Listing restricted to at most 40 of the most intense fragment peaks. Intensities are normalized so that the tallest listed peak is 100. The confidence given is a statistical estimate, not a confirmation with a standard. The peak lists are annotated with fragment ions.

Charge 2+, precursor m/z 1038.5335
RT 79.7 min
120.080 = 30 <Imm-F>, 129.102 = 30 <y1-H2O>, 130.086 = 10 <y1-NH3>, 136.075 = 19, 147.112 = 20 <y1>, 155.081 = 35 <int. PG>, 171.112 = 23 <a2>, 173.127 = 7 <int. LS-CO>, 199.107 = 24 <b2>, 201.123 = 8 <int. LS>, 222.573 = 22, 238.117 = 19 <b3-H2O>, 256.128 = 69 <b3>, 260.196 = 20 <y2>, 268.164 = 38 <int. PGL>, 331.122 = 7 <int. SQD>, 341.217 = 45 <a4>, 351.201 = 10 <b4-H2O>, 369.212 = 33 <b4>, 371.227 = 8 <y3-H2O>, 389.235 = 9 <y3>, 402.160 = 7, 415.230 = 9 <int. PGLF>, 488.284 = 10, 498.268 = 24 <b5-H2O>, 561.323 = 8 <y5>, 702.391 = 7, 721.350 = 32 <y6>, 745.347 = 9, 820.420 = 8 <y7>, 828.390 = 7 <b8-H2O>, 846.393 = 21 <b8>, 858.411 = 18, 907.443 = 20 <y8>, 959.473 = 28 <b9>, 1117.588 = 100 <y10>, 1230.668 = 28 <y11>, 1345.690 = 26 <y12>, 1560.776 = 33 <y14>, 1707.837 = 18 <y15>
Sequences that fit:
  TPGLFSQDLPLSVC[Carbamidomethyl]ATELK, probability 0.99
Modified residues: carbamidomethylation on C14
Elemental formula: C92H150N22O30S
Calculated mass: 2075.0609 Da
Precursor mass error: -4.1 ppm
Intensity explained: 90%
Cleavages seen: 14 of 18
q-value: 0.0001
Protein match: m7GpppN-mRNA hydrolase NUDT17 (Nudt17, Q9CWD3)
Location: 231-249
Measured neutral mass: 2075.052 Da
Order taken from the database: T1-P2, S6-Q7, P10-L11, A15-T16

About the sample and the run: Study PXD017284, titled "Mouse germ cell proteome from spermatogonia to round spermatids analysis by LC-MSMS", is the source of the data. Organism(s): Mus musculus. Sample details: material: male germ cells; fraction: fraction 3. The proteins were cleaved with trypsin. Instrument and fragmentation method: Q Exactive HF, HCD.